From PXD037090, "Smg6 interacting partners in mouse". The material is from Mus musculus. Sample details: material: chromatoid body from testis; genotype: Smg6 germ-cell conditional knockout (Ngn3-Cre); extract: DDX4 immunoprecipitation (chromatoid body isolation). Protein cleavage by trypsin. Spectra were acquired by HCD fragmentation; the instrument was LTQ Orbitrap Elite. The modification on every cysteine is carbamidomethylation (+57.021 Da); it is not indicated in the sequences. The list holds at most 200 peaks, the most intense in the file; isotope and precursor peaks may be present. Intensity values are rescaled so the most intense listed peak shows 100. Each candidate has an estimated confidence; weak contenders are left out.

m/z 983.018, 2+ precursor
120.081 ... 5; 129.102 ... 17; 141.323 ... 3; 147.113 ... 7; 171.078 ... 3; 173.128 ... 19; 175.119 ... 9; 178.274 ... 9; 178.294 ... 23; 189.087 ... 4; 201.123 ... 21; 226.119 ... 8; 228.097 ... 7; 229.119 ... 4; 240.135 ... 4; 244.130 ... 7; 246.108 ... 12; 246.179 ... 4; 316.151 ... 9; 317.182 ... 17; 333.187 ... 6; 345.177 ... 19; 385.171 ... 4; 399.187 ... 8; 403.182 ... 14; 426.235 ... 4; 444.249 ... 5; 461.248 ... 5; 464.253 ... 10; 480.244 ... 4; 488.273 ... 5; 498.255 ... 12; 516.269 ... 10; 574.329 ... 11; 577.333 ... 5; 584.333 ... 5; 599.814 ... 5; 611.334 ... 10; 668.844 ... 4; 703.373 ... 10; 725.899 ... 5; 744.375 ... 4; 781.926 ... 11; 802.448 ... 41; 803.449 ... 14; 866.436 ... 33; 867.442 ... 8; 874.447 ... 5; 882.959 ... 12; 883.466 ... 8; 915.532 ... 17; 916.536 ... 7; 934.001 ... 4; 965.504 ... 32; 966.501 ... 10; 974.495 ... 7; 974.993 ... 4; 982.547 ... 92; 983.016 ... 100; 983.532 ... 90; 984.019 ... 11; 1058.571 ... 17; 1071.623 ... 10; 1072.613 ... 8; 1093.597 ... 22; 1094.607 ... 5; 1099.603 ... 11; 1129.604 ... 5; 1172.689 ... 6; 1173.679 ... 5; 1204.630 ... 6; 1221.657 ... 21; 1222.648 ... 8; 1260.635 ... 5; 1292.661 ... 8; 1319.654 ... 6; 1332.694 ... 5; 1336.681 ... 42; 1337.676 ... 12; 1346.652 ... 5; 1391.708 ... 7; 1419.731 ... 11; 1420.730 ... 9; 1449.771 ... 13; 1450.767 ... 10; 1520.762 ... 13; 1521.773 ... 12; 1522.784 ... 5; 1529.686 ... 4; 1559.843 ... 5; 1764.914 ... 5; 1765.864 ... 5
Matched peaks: 175.119 [y1], 333.187 [y3], 461.248 [y4], 574.329 [y5], 703.373 [y6], 866.436 [y7], 965.504 [y8], 1093.597 [y9], 1221.657 [y10], 611.334 [y10^2], 1336.681 [y11], 668.844 [y11^2], 1449.771 [y12], 781.926 [y13^2], 1764.914 [y15], 882.959 [y15^2], 201.123 [b2], 403.182 [b4], 516.269 [b5], 744.375 [b7], 1099.603 [b10], 1391.708 [b12], 1204.630 [y10-NH3], 1319.654 [y11-NH3], 874.447 [y15-NH3^2], 385.171 [b4-H2O], 498.255 [b5-H2O], 173.128 [a2], 488.273 [a5], 974.495 [precursor-NH3^2], 983.016 [precursor^2], 229.119 [internal DL], 316.151 [internal SDL], 867.442 [y7 13C], 883.466 [y15^2 13C], 966.501 [y8 13C], 974.993 [precursor-NH3^2 13C], 1094.607 [y9 13C], 1337.676 [y11 13C], 1450.767 [y12 13C]
Possible identities:
1. TVSDLIDQKVYELQASR [high]
Modified residues: none
Formula: C85H141N23O30
Calculated monoisotopic mass: 1964.0215 Da
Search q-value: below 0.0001
Protein match: Eukaryotic translation initiation factor 3 subunit L (Eif3l, Q8QZY1)
Position in protein: 62-78
Organism: Mus musculus
Residues the ladder does not order: T1-V2, S3-D4, A15-S16